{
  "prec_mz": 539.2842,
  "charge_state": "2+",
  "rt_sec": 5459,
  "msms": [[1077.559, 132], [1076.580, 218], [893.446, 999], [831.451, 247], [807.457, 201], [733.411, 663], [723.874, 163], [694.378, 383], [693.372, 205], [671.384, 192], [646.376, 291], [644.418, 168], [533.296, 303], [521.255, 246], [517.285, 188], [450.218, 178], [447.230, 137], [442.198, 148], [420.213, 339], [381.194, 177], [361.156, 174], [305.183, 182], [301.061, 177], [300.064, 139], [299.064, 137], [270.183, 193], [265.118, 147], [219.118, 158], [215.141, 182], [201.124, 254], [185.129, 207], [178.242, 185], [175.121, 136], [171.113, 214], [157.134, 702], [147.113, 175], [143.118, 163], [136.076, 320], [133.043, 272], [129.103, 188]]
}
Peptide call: ALC[Carbamidomethyl]SLIDASK
Certainty: confident, 99%
Lower-ranked matches: none in contention
Calculated monoisotopic mass: 1076.5536 Da
Error: +0.2 ppm
Explained intensity: 51%
Protein match: Ran GTPase-activating protein 2 (ran-2, P34342)
Location: 185-194
Neutral mass: 1076.554 Da
Stretches of unproven order: A1-L2, A8-S9
Fragment annotation: 129.103: y1-H2O; 133.043: Imm-C(cam); 147.113: y1; 157.134: a2; 185.129: b2; 201.124: int(SL); 305.183: y3; 361.156: int(LC[Carbamidomethyl]S); 420.213: y4; 447.230: y8++; 533.296: y5; 646.376: y6; 733.411: y7; 893.446: y8; 1077.559: precursor

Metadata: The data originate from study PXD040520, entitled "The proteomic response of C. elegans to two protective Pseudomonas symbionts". The sample comes from Caenorhabditis elegans. The sample: material: whole body; genotype: wild type; treatment: Pseudomonas lurida MYb11; time: 12 h post L4 (young adult); medium: peptone-free medium plates. Enzymatic digestion was performed using trypsin. Note that the data were acquired on Orbitrap Fusion Lumos with HCD fragmentation.